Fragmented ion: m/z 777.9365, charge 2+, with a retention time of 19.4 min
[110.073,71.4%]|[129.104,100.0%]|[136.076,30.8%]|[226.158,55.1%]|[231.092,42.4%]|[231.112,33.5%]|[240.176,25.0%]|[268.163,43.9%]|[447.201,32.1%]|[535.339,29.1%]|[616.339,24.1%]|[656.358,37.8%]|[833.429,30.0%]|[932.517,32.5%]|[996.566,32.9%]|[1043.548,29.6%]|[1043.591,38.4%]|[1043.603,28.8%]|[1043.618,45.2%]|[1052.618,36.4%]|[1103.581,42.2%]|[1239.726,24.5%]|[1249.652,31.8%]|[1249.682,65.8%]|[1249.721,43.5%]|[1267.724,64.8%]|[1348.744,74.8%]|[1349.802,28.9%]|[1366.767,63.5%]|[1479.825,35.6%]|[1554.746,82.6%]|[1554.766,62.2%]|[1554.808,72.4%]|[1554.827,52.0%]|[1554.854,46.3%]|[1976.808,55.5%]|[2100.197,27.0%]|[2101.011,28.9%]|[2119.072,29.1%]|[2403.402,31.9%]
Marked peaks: 226.16: b2 | 1043.59: b10 | 1267.72: b12 | 1366.77: b13 | 1479.83: b14 | 1043.55: y10-NH3 | 656.36: y13-H2O++ | 1249.68: b12-H2O | 1348.74: b13-H2O | 110.07: immonium H | 136.08: immonium Y
Suggested sequence: KPGIVYASLNHSVIG
Probability correct: 90%
Theoretical neutral mass: 1553.8566 Da
Precursor mass error: +1.2 ppm
Explained intensity: 32%
Bonds covered: 5 of 14
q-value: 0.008
Protein: B- and T-lymphocyte attenuator (BTLA, Q7Z6A9)
Position in protein: 252-266
Protein's organism: Homo sapiens
Precursor neutral mass: 1553.858 Da

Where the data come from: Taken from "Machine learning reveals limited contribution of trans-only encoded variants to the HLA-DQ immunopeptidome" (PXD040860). This one is from Homo sapiens. The sample: run type: fraction series; strain: IHW09100; material: HLA-homozygous B lymphoblastoid cells; medium: RPMI with 15% fetal bovine serum and sodium pyruvate; extract: HLA-DQ-bound peptides (SPVL3 antibody affinity eluate); fraction: RP-HPLC fraction 22. Prep note: protease digestion skipped. The peptides were measured on TripleTOF 5600.